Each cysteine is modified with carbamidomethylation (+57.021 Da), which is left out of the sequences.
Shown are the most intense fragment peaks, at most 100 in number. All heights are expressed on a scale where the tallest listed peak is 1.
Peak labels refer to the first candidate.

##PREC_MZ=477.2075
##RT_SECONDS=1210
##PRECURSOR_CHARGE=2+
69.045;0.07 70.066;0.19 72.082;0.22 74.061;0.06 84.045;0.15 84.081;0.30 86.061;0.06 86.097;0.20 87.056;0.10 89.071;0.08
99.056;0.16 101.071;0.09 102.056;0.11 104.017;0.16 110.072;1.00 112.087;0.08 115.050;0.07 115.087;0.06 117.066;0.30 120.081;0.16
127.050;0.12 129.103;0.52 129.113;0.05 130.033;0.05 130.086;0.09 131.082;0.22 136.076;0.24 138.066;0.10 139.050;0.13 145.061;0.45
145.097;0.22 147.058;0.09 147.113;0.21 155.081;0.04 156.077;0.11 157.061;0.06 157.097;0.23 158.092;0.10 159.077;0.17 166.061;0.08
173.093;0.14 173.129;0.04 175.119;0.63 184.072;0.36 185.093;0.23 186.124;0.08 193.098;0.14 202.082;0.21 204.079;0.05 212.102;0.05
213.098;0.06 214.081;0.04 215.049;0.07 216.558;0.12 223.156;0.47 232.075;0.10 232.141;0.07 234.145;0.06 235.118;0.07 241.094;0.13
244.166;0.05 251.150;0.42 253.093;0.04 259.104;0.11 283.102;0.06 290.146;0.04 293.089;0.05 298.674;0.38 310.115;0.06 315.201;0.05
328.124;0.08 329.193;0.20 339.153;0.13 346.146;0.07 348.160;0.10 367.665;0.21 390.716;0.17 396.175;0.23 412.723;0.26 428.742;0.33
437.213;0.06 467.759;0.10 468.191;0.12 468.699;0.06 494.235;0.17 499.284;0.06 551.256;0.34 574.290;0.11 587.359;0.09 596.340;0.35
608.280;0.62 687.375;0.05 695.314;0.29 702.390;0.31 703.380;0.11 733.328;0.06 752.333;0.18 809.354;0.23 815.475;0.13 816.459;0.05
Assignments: y1 +R = 175.119 | y2 +D = 290.146 | y3 +F = 437.213 | y4 +G = 494.235 | y5 +G = 551.256 | y6 +G = 608.280 | y7 +S = 695.314 | y7^2 = 348.160 | y8 +G = 752.333 | y9 +G = 809.354 | b2 +GS = 145.061 | b3 +G = 202.082 | b4 +G = 259.104 | y1-NH3 = 158.092 | y7-H2O^2 = 339.153 | y8-H2O^2 = 367.665 | y9-H2O^2 = 396.175 | b2-H2O = 127.050 | b3-H2O = 184.072 | b4-H2O = 241.094 | b5-H2O = 328.124 | a2 = 117.066 | p-NH3^2 = 468.699 | Imm-R-NH3 = 112.087 | Imm-F = 120.081 | Imm-R = 129.113
Peptide call: GSGGSGGGFDR
Estimated confidence: 99%
PTMs: none | Chemical formula: C37H56N14O16 | Theoretical neutral mass: 952.3999 Da | Precursor mass error: +0.6 ppm | Intensity explained: 33% | Backbone bonds with an ion: 9 of 10 | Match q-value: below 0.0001 | Organism: Ectocarpus siliculosus

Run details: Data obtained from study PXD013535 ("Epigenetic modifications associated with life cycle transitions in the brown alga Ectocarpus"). Species of origin: Ectocarpus siliculosus. Proteins were digested with trypsin. Instrument: Q Exactive HF-X, HCD.